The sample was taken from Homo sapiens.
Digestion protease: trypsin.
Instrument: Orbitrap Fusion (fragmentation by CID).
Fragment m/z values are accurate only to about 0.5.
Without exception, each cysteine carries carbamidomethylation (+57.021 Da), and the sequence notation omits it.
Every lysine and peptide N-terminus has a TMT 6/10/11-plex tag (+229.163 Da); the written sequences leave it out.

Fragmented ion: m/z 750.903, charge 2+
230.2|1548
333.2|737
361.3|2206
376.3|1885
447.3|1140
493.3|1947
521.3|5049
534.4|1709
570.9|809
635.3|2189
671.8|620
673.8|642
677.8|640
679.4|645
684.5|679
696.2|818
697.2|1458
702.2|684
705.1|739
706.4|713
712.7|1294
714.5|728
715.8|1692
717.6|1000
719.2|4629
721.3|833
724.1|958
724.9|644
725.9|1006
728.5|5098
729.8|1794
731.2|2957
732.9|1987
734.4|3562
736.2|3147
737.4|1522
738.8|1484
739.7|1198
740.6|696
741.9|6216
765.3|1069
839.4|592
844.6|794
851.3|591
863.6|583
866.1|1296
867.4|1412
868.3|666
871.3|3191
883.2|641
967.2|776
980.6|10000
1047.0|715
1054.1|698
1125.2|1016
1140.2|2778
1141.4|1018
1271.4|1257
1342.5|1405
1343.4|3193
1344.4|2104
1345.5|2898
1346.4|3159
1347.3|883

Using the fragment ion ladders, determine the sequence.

Precursor neutral mass is 1499.791 Da (m/z 750.903, charge state 2+).

Start at 19.018 (water plus a proton) and follow the y series from the C-terminus:
y1 376.3: +357.3 = K(+229.16)
y2 447.3: +71.0 = A
y3 534.4: +87.1 = S
y4 635.3: +100.9 = T
y 980.6: +345.3 = unidentified residues
MH+ exceeds the last y ion by 520.2, corresponding to a gap consistent with C(+57.02) + M, or Q + Y, after taking off the terminal +229.16

b ions, from the N-terminus, starting at a proton (1.007):
b1 361.3: +360.3 = M with the terminal +229.16
b2 521.3: +160.0 = C(+57.02)
b4 765.3: +244.0 = a gap consistent with D + E, or F + P, or L/I + M, or M(+15.99) + P

From b 765.3, y 635.3 and the neutral mass: 101.2 = T

Partial sequence: MC(244.0 Da)TTSAK.

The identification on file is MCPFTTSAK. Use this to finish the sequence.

PF weighs 244.121, for the gap of 244.0.
The peptide's calculated mass is 1499.788 Da.

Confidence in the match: 0.99
Identified fragments: 333.2 (a1), 361.3 (b1), 376.3 (y1), 447.3 (y2), 493.3 (a2), 521.3 (b2), 534.4 (y3), 570.9 (y8^2+), 635.3 (y4), 741.9 (precursor-H2O^2+), 765.3 (b4), 980.6 (y7)